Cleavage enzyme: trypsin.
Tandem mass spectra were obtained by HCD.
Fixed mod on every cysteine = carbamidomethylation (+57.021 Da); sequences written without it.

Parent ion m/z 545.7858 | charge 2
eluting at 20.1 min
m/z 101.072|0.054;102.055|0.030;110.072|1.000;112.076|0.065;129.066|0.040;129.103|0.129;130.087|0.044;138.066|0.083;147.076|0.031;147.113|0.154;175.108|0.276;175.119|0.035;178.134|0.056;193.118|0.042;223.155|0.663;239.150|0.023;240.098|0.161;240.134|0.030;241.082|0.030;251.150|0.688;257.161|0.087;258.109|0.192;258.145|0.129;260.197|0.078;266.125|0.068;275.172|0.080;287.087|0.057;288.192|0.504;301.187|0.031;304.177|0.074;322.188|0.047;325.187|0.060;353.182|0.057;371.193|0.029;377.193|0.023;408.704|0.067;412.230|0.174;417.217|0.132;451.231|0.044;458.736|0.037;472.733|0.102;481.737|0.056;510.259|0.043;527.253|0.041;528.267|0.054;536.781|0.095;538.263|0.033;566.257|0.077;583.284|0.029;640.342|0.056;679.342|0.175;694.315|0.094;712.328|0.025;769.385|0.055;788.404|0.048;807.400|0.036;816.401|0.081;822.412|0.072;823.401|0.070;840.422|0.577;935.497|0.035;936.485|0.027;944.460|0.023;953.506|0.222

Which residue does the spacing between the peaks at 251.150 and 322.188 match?
The residue matching the gap of 71.038 is alanine (A), residue mass 71.037.

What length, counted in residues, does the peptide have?
9 residues.

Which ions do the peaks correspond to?
y_1 +K = 147.113, y_2 +Q = 275.172, y_3 +H = 412.230, y_4 +N[Deamidated] = 527.253, y_5 +L = 640.342, y_6 +E = 769.385, y_7 +A = 840.422, y_8 +L = 953.506, b_2 +HL = 251.150, b_3 +A = 322.188, b_4 +E = 451.231, b_6 +LN[Deamidated] = 679.342, b_7 +H = 816.401, b_7++ = 408.704, b_8 +Q = 944.460, b_8++ = 472.733, y_1-H2O = 129.103, y_1-NH3 = 130.087, y_2-H2O = 257.161, y_2-NH3 = 258.145, y_7-H2O = 822.412, y_7-NH3 = 823.401, y_8-H2O = 935.497, y_8-NH3 = 936.485, b_3-H2O = 304.177, a_2 = 223.155, a_7 = 788.404, p-H2O++ = 536.781, int HQ = 266.125, imm. Q = 101.072, imm. E = 102.055, imm. H = 110.072

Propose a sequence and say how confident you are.
#1 HLAELN[Deamidated]HQK (prob. 0.99)

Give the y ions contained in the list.
y1, y2, y3, y4, y5, y6, y7 and y8.

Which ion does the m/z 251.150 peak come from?
m/z 251.150 corresponds to b_2, i.e. the first 2 residues (HL), charge 1+.